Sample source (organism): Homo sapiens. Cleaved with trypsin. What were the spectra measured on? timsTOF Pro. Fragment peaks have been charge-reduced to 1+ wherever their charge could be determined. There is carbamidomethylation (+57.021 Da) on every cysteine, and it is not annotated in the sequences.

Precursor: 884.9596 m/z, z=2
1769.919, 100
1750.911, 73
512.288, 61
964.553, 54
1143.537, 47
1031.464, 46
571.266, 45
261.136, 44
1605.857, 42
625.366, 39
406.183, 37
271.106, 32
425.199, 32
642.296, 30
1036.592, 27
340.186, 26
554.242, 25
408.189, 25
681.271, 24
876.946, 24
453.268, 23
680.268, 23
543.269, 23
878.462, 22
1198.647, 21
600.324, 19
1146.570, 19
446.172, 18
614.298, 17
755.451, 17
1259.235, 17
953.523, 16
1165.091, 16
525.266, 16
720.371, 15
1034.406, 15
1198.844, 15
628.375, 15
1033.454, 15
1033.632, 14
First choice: [+26.0157]-HPYFYAPELLFFAK
How sure: 70%
Alternatives: none
Annotation:
ion	m/z
y4	512.288
y5	625.366
y8	964.553
y10	1198.647
y13	1605.857
b2	261.136
b4	571.266
b8	1031.464
b3-H2O	406.183
a4	543.269
PEL internal	340.186
PYF internal	408.189
PELL internal	453.268
PYFYA internal	642.296